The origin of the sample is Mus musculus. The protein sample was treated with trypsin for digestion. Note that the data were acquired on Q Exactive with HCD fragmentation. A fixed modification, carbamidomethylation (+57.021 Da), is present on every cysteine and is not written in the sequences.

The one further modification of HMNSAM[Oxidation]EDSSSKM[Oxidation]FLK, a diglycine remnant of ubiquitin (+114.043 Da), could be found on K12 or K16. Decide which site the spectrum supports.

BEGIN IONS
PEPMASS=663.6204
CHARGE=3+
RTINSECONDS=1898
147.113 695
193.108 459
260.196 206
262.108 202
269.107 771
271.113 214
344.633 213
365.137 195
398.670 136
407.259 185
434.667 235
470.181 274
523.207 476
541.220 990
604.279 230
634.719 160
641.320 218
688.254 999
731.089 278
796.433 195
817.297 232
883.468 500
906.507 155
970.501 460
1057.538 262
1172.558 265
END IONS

With the modification at K12, the peptide reads HMNSAM[Oxidation]EDSSSK[GG]M[Oxidation]FLK. K12, not K16, is consistent with y1 at 147.113, y2 at 260.196 and y3 at 407.259.

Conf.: confident
Fragment ions: {"147.113": "y1", "260.196": "y2", "262.108": "b5-H2O(2+)", "269.107": "b2", "271.113": "b5(2+)", "344.633": "b6(2+)", "365.137": "b3-H2O", "407.259": "y3", "470.181": "b4", "523.207": "b5-H2O", "541.220": "b5", "688.254": "b6", "796.433": "y5", "817.297": "b7", "883.468": "y6", "906.507": "y7-CH4SO", "970.501": "y7", "1057.538": "y8", "1172.558": "y9"}